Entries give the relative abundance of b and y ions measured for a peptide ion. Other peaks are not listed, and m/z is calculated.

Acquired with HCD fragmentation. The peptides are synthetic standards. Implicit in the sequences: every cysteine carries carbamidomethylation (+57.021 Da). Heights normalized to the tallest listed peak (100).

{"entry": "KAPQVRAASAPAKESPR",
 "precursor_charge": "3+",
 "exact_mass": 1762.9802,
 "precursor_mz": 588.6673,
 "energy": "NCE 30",
 "productMz": [200.14, 308.67, 359.20, 392.72, 411.75, 428.24, 455.27, 488.25, 490.79, 539.31, 574.83, 616.34, 638.88, 670.38, 687.38, 703.40, 734.40, 782.93, 784.43, 818.45, 980.56],
 "h": [9, 2, 5, 19, 1, 2, 1, 5, 5, 2, 2, 4, 1, 2, 3, 2, 2, 100, 8, 32, 4],
 "ion": ["b2", "y5++", "y3", "y7++", "b8++", "y8++", "b9++", "y4", "b10++", "b11++", "b12++", "y5", "b13++", "y13++", "y6", "b14++", "y14++", "y15++", "y7", "y16++", "b10"]}

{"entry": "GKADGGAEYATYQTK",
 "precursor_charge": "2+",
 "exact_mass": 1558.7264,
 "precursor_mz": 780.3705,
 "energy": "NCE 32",
 "productMz": [147.11, 186.12, 248.16, 257.16, 372.19, 376.22, 429.21, 460.71, 486.23, 511.23, 539.28, 557.27, 566.27, 592.76, 640.33, 686.31, 687.81, 707.32, 711.37, 751.86, 849.37, 874.43, 920.41, 1003.47, 1021.46, 1074.51, 1131.53, 1184.52, 1188.55, 1303.58, 1312.58, 1374.62, 1413.63],
 "h": [21, 100, 54, 39, 48, 27, 7, 2, 10, 3, 43, 14, 1, 2, 44, 15, 2, 5, 52, 13, 13, 40, 14, 34, 18, 17, 22, 11, 51, 48, 11, 54, 4],
 "ion": ["y1", "b2", "y2", "b3", "b4", "y3", "b5", "b10++", "b6", "b11++", "y4", "b7", "y10++", "b12++", "y5", "b8", "y13++", "b14++", "y6", "y14++", "b9", "y7", "b10", "y8", "b11", "y9", "y10", "b12", "y11", "y12", "b13", "y13", "b14"]}

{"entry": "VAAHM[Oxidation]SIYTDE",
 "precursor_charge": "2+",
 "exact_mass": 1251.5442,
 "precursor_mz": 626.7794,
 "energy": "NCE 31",
 "productMz": [148.06, 171.11, 263.09, 363.68, 364.14, 379.21, 445.22, 495.74, 526.24, 527.20, 613.28, 726.36, 889.42, 990.47, 1105.50],
 "h": [53, 11, 100, 5, 26, 14, 4, 5, 22, 10, 34, 78, 47, 7, 15],
 "ion": ["y1", "b2", "y2", "b7++", "y3", "b4", "b8++", "b9++", "b5", "y4", "b6", "b7", "b8", "b9", "b10"]}

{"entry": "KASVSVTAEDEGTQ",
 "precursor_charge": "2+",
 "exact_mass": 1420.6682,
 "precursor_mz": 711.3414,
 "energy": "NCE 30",
 "productMz": [147.08, 200.14, 248.12, 287.17, 305.15, 386.24, 473.27, 549.22, 572.34, 638.31, 673.39, 678.26, 744.43, 850.34, 873.47, 988.49, 1117.54, 1174.56, 1275.61],
 "h": [100, 3, 21, 3, 8, 10, 5, 4, 18, 18, 9, 4, 11, 4, 12, 15, 12, 9, 20],
 "ion": ["y1", "b2", "y2", "b3", "y3", "b4", "b5", "y5", "b6", "b13++", "b7", "y6", "b8", "y8", "b9", "b10", "b11", "b12", "b13"]}